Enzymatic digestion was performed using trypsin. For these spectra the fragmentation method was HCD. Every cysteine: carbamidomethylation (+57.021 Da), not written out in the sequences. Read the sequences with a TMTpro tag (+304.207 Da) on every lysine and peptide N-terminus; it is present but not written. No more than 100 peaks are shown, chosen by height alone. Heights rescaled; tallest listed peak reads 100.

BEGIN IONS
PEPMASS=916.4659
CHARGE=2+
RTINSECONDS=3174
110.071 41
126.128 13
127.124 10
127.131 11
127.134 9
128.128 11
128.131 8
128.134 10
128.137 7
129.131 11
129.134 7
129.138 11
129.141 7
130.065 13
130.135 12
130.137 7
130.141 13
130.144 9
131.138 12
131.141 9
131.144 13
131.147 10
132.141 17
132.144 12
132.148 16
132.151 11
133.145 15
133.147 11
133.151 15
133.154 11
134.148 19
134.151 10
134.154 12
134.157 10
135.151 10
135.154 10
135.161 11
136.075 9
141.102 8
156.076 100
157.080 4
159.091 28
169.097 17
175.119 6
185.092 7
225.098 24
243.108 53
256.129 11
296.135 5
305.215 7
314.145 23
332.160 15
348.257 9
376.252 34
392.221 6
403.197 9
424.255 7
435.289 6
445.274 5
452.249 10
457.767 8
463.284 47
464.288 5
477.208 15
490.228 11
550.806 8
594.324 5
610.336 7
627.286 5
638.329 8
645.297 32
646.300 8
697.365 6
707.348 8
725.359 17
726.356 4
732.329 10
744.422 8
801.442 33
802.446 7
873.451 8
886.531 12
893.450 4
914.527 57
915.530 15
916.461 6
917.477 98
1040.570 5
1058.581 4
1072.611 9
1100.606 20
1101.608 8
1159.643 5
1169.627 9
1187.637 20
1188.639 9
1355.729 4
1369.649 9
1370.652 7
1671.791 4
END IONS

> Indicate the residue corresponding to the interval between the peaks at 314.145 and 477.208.
Observed 163.063, residue mass 163.063, matched to tyrosine (Y).

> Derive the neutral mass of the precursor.
It comes to 1830.917 Da, via (m/z − 1.00728) × 2.

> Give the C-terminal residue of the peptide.
Histidine, symbol H.

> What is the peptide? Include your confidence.
1. ASPPSGLWSPAYASH	0.99

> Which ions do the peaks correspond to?
y1 = 156.076 | y2 = 243.108 | y3 = 314.145 | y4 = 477.208 | y6 = 645.297 | y7 = 732.329 | y13 = 1369.649 | b1 = 376.252 | b2 = 463.284 | b5 = 744.422 | b6 = 801.442 | b7 = 914.527 | b8 = 1100.606 | b9 = 1187.637 | b11 = 1355.729 | y2-H2O = 225.098 | y3-H2O = 296.135 | y6-H2O = 627.286 | b2-H2O = 445.274 | b9-H2O = 1169.627 | a1 = 348.257 | a2 = 435.289 | a7 = 886.531 | a8 = 1072.611 | a9 = 1159.643 | precursor^2 = 916.461 | internal PA-CO = 141.102 | internal PA = 169.097 | internal SP = 185.092 | internal SPA = 256.129 | internal PAY = 332.160 | internal PAYA = 403.197 | internal PPSGL = 452.249 | internal PAYAS = 490.228 | internal PPSGLW = 638.329 | imm H = 110.071 | imm Y = 136.075 | imm W = 159.091 | tag ion = 305.215 | reporter = 126.128 | reporter = 127.124 | reporter = 127.131 | reporter = 127.134 | reporter = 128.128 | reporter = 128.131 | reporter = 128.134 | reporter = 128.137 | reporter = 129.131 | reporter = 129.134 | reporter = 129.138 | reporter = 129.141 | reporter = 130.135 | reporter = 130.137 | reporter = 130.141 | reporter = 130.144 | reporter = 131.138 | reporter = 131.141 | reporter = 131.144 | reporter = 131.147 | reporter = 132.141 | reporter = 132.144 | reporter = 132.148 | reporter = 132.151 | reporter = 133.145 | reporter = 133.147 | reporter = 133.151 | reporter = 133.154 | reporter = 134.148 | reporter = 134.151 | reporter = 134.154 | reporter = 134.157 | reporter = 135.151 | reporter = 135.154 | reporter = 135.161 | y1 13C = 157.080 | b2 13C = 464.288 | y6 13C = 646.300 | b6 13C = 802.446 | b7 13C = 915.530 | b8 13C = 1101.608 | b9 13C = 1188.639 | y13 13C = 1370.652

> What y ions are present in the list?
y1, y2, y3, y4, y6, y7 and y13.

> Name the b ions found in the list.
b1, b2, b5, b6, b7, b8, b9 and b11.

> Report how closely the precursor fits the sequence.
Theory gives m/z 916.4685; the error is then -2.9 ppm.